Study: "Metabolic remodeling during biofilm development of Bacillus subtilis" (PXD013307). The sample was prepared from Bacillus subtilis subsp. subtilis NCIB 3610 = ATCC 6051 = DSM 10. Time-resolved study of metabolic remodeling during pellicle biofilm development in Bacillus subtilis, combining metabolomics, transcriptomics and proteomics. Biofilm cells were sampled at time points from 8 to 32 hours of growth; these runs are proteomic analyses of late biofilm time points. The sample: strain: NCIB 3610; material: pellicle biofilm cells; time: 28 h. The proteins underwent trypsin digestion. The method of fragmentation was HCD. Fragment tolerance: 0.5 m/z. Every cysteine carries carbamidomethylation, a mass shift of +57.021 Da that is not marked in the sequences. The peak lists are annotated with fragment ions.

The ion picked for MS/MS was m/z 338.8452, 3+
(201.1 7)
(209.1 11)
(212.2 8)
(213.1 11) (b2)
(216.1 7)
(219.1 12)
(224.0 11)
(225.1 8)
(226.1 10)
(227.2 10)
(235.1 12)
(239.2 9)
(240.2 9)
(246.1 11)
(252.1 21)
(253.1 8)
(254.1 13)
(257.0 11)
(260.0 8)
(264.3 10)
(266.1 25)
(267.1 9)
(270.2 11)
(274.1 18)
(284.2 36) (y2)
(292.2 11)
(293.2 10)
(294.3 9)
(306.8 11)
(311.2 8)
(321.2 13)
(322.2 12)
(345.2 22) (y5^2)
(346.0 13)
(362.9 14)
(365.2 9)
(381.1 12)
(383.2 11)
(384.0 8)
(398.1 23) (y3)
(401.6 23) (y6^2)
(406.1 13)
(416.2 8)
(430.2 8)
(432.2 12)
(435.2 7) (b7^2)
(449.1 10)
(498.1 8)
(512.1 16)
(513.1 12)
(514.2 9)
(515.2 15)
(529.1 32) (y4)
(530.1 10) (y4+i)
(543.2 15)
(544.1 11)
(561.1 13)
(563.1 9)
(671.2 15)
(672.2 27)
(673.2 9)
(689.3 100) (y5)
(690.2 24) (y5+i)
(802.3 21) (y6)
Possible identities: {"VLLCMNHK": 0.99}
PTMs: only the fixed ones
Chemical formula: C43H75N13O11S2
Calculated mass: 1013.5150 Da
Intensity explained: 34%
Backbone bonds with an ion: 6 of 7
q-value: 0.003
Residues whose order the peaks leave open: V1-L2